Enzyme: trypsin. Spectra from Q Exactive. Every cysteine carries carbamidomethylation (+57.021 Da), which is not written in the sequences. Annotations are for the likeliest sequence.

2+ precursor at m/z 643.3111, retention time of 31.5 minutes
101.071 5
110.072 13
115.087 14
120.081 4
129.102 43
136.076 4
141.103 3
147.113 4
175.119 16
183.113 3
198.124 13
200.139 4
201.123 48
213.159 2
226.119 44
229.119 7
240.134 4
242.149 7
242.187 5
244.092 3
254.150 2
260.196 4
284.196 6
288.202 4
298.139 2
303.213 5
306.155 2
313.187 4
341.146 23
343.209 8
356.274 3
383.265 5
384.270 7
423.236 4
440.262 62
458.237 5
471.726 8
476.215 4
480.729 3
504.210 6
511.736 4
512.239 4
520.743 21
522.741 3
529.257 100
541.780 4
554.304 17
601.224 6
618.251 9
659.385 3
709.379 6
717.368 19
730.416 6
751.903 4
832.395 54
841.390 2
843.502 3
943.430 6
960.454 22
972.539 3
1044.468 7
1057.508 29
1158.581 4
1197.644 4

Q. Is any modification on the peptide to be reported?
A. Negative.

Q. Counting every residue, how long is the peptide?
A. Residues: 11.

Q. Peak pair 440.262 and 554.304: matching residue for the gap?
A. A residue mass of 114.043, that of asparagine (N), matches the observed gap of 114.042.

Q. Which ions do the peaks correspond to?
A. y9++ 529.26; y4 440.26; y7 832.40; a2 201.12; internal PQ 226.12; y9 1057.51; internal PQD 341.15; y8 960.45; y9-NH3++ 520.74; y6 717.37; y5 554.30; y1 175.12; internal PQ-CO 198.12; internal PQDYN 618.25; y8-H2O++ 471.73; y3 343.21; b2 229.12; internal PQDY 504.21; Q immonium 101.07; Y immonium 136.08; y4-NH3 423.24; y8++ 480.73; internal QD 244.09

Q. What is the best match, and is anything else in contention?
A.
1) DLPQDYNPPAR - 0.99

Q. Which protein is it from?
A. Tetratricopeptide repeat protein (MXAN_6891, Q1CX67), residues 352 to 362.

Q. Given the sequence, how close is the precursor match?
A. That is an error of -1.7 ppm, since the calculated m/z is 643.3122.

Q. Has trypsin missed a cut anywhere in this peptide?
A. Zero missed sites.

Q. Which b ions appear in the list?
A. b2.